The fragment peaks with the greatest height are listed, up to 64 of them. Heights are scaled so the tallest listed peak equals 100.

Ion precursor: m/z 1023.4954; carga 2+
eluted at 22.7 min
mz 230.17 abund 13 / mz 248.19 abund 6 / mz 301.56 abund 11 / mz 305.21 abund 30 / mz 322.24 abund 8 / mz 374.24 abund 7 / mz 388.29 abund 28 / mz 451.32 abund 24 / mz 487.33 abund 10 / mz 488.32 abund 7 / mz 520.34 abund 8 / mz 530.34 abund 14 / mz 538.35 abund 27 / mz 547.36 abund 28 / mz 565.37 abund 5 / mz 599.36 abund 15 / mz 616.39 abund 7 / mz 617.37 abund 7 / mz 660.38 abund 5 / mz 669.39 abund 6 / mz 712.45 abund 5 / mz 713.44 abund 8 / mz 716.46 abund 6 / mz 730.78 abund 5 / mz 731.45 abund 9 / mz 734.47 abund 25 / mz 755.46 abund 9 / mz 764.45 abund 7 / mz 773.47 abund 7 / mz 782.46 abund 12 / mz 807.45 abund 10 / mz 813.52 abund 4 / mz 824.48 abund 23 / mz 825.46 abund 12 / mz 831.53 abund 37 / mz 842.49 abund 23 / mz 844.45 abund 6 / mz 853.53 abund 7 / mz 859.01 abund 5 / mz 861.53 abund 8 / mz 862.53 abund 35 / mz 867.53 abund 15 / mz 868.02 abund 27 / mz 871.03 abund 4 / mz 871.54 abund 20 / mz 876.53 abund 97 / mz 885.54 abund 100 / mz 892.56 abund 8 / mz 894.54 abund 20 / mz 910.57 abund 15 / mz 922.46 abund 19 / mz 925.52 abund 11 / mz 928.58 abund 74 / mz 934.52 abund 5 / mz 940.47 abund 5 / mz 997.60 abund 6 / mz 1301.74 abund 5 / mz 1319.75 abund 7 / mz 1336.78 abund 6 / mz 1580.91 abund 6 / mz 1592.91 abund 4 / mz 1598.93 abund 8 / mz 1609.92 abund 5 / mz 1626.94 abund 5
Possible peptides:
1) (+304.21)-S(+79.97)RS(+79.97)RS(+79.97)PPPVSK(+304.21): 90%
Mods: a TMTpro tag on the N-terminus, phosphorylation on S1, phosphorylation on S3, phosphorylation on S5 and a TMTpro tag on K11
Intensity explained: 27%
Protein match: Serine/arginine-rich splicing factor 2 (Srsf2, Q62093)
Protein positions: 187-197
Taxon: Mus musculus
Observed mass: 2044.976 Da
Order not shown by the fragments: S1-S5, P8-V9
Fragment ions: whole tag = 305.21 | y1 = 451.32 | y2-H2O = 520.34 | b2-H3PO4 = 530.34 | y2 = 538.35 | y4-H2O = 716.46 | y4 = 734.47 | y5-H2O = 813.52 | y5 = 831.53 | y6-H2O = 910.57 | y6 = 928.58 | y7-H3PO4 = 997.60

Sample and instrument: Material from Mus musculus was analysed. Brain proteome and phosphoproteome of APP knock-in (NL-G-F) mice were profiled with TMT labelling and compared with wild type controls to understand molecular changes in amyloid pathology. The sample: material: brain. Digestion: trypsin. These are HCD spectra acquired on Q Exactive HF.